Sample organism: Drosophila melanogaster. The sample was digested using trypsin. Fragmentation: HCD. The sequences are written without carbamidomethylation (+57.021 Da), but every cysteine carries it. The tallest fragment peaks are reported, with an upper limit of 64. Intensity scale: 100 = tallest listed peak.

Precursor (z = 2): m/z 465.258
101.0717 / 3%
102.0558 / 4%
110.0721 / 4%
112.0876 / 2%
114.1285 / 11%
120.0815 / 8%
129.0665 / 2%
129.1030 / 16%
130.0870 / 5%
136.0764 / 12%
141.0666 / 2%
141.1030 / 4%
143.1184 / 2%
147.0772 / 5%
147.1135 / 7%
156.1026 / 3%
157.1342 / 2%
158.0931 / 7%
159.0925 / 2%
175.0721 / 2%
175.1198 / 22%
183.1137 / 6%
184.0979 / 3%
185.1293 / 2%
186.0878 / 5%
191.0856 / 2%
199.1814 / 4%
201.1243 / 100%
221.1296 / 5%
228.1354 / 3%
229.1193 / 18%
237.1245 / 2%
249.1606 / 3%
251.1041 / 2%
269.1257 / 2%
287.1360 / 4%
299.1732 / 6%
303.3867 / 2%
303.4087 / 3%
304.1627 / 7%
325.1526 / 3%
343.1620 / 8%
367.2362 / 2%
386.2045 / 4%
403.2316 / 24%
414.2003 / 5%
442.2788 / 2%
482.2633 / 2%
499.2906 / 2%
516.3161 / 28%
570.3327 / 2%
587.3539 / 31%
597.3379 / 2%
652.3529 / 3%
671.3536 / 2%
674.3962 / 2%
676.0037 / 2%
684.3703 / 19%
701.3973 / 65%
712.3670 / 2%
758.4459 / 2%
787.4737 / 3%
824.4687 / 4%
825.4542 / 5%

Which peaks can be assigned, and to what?
imm(E) 102.0558, imm(R-17) 112.0876, int(AL-28) 157.1342, y1-17 158.0931, y1 175.1198, int(AL) 185.1293, int(NA) 186.0878, a2 201.1243, int(LN) 228.1354, b2 229.1193, y2-17 287.1360, int(LNA) 299.1732, y2 304.1627, b3-18 325.1526, b3 343.1620, y3-17 386.2045, y3 403.2316, b4 414.2003, y4-17 499.2906, y4 516.3161, y5-17 570.3327, y5 587.3539, y6-17 684.3703, y6 701.3973

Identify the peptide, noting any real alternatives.
DLNALVER - near certain, 99%